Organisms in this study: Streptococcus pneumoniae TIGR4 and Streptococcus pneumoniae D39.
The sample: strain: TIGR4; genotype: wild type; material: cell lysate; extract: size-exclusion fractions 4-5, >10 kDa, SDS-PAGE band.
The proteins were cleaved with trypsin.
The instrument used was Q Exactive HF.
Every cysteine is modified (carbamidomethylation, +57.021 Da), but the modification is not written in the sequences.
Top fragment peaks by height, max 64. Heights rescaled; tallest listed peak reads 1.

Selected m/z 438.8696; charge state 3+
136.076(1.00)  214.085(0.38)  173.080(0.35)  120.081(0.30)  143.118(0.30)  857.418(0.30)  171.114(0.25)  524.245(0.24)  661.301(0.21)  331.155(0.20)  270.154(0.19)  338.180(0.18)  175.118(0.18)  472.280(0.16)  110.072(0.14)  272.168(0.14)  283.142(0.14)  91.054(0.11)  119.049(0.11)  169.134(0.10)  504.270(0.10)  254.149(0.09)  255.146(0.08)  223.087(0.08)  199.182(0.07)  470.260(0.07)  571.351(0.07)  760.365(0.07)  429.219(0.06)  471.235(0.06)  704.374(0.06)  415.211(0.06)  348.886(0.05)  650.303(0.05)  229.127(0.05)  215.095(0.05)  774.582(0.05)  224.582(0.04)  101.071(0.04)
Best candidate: YFM(+15.99)PVHGEYR
Confidence in the match: very high
Elemental formula: C61H83N15O16S
Calculated monoisotopic mass: 1313.5863 Da
Precursor mass error: +0.5 ppm
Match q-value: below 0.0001
Species: Streptococcus pneumoniae
Order taken from the database: Y1-M3, G7-E8
Fragment matches:
m/z 110.072: Imm-H
m/z 120.081: Imm-F
m/z 136.076: Imm-Y
m/z 175.118: y1
m/z 283.142: a2
m/z 331.155: y5^2
m/z 338.180: y2
m/z 429.219: y7^2
m/z 524.245: y4
m/z 661.301: y5
m/z 760.365: y6
m/z 857.418: y7